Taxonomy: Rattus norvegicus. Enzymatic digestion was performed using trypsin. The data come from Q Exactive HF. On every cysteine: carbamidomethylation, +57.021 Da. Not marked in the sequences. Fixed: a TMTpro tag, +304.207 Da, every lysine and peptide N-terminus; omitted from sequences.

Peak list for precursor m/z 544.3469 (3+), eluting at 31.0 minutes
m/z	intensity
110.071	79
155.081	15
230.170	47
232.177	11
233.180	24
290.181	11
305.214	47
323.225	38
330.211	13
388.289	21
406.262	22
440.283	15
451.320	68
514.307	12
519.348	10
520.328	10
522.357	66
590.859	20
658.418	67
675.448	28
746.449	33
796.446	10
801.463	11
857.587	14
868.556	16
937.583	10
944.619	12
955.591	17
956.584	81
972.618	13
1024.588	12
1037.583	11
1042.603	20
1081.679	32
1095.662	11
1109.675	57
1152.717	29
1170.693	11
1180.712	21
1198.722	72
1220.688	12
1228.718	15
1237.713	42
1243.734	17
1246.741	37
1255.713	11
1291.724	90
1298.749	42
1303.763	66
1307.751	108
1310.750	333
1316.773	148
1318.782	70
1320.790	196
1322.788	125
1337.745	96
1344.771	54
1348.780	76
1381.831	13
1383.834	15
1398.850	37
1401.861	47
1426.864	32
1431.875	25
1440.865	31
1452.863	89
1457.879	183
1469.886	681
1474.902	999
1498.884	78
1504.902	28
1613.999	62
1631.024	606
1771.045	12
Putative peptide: TLRPLSHAK 0.90
Modified residues: only the fixed ones
Chemical formula: C61[13C]14H129N17[15N]4O18
Calculated mass: 1630.0176 Da
Precursor error: +0.8 ppm
Share of listed intensity explained: 24%
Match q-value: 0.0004
Protein: SH2 domain containing 5 (Sh2d5, A0A096MJD8)
Organism: Rattus norvegicus
Observed mass: 1630.019 Da
Order not fixed by the main ion series: P4-L5
Identified fragments:
p	1631.024
y6	956.584
imm H	110.071
y1	451.320
b3-NH3	658.418
y2	522.357
b7	1109.675
whole tag	305.214
y4	746.449
a7	1081.679
a8	1152.717
b3	675.448
b1	406.262
b8	1180.712
b8++	590.859
b6-NH3	955.591
b5-NH3	868.556
b6	972.618
y3++	330.211
a6	944.619
y7-NH3	1095.662
b2	519.348